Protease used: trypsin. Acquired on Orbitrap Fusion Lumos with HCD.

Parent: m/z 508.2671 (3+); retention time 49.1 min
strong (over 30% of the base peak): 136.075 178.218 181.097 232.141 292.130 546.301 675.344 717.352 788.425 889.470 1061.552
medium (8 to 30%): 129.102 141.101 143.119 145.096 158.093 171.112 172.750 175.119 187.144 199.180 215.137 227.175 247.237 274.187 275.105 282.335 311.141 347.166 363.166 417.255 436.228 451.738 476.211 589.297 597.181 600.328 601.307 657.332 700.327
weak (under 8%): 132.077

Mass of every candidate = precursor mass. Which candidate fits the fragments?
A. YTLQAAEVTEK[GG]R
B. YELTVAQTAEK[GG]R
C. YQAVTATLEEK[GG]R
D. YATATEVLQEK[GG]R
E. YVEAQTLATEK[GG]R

C, namely YQAVTATLEEK[GG]R. The counts of b and y ions that match are 3 for A, 3 for B, 9 for C, 3 for D and 3 for E.

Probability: 0.99
What each peak is:
675.34: y4
136.08: imm(Y)
788.43: y5
546.30: y3
292.13: b2
1061.55: y8
717.35: b7-H2O
889.47: y6
363.17: b3
143.12: int AV-CO
417.26: y2
175.12: y1
657.33: y4-H2O
436.23: y6-H2O^2
171.11: int AV
275.11: b2-NH3
215.14: int TL
187.14: int TL-CO
158.09: y1-NH3